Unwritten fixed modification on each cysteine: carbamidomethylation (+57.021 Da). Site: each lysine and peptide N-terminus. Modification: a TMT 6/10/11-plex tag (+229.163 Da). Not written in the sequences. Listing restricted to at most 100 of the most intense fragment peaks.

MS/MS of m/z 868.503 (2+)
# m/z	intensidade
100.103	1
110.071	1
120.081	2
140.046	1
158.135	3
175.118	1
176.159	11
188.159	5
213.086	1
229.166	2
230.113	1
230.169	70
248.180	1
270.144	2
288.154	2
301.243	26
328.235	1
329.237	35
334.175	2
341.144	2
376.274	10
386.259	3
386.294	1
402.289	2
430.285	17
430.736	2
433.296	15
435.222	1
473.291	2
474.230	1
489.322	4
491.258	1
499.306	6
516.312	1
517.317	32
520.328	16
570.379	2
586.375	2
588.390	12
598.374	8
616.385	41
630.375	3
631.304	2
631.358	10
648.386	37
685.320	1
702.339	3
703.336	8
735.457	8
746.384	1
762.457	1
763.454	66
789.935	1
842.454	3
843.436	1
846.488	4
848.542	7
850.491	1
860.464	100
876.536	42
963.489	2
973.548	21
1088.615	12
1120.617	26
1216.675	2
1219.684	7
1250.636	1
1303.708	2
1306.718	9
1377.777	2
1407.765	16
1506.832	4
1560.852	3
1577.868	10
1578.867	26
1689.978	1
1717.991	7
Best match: VTSVFLPDQSGK
Confidence: 99%
Elemental formula: C73[13C]8H132N16[15N]2O23
Explained intensity: 85%
Bond coverage: 10 of 11
Protein's organism: Nematostella vectensis
Observed mass: 1734.991 Da
Stretches of unproven order: P7-D8
Fragment matches: 376.27 = y(1) +K | 433.30 = y(2) +G | 520.33 = y(3) +S | 648.39 = y(4) +Q | 860.46 = y(6) +PD | 430.74 = y(6)^2 | 973.55 = y(7) +L | 1120.62 = y(8) +F | 1219.68 = y(9) +V | 1306.72 = y(10) +S | 1407.77 = y(11) +T | 329.24 = b(1) +V | 430.29 = b(2) +T | 517.32 = b(3) +S | 616.39 = b(4) +V | 763.45 = b(5) +F | 876.54 = b(6) +L | 1088.62 = b(8) +PD | 1216.68 = b(9) +Q | 1303.71 = b(10) +S | 630.38 = y(4)-H2O | 631.36 = y(4)-NH3 | 746.38 = y(5)-NH3 | 842.45 = y(6)-H2O | 843.44 = y(6)-NH3 | 499.31 = b(3)-H2O | 598.37 = b(4)-H2O | 301.24 = a(1) | 402.29 = a(2) | 489.32 = a(3) | 588.39 = a(4) | 735.46 = a(5) | 848.54 = a(6) | 213.09 = int. PD | 270.14 = int. TSV-H2O | 288.15 = int. TSV | 334.18 = int. SVF | 341.14 = int. PDQ | 435.22 = int. TSVF | 120.08 = imm. F | 230.17 = cleaved tag

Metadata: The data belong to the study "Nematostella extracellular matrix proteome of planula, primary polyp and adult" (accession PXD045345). The sample was obtained from Nematostella vectensis. Sample details: material: decellularized mesoglea (extracellular matrix). The protein sample was treated with trypsin for digestion. Measured on Q Exactive.